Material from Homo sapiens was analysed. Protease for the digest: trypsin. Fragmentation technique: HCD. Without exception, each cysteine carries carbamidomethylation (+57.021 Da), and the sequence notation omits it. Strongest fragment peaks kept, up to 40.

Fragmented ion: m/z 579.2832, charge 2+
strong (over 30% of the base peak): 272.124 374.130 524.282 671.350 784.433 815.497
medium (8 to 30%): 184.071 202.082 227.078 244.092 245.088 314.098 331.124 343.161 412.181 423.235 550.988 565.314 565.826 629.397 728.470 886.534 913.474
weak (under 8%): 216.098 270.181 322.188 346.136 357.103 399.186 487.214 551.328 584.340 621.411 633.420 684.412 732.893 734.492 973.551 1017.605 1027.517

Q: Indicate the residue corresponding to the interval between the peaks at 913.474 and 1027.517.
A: The residue matching the gap of 114.043 is asparagine (N), residue mass 114.043.

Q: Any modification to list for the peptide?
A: Yes, carbamylation on the N-terminus.

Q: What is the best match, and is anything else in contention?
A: [+43.0058]-SNELFTTFR [high, 99%]

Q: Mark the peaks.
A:
m/z 671.350: y5
m/z 784.433: y6
m/z 374.130: b3
m/z 524.282: y4
m/z 913.474: y7
m/z 227.078: b2-H2O
m/z 244.092: NE internal
m/z 423.235: y3
m/z 245.088: b2
m/z 487.214: b4
m/z 322.188: y2
m/z 357.103: b3-NH3
m/z 346.136: a3
m/z 1027.517: y8
m/z 216.098: NE-CO internal

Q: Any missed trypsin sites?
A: The peptide contains none.

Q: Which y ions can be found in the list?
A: y2, y3, y4, y5, y6, y7 and y8.

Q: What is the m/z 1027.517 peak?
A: At m/z 1027.517 the ion is y8, which denotes the last 8 residues (NELFTTFR), charge 1+.

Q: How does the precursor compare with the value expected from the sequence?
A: We calculate m/z 579.2829, so the error is +0.5 ppm.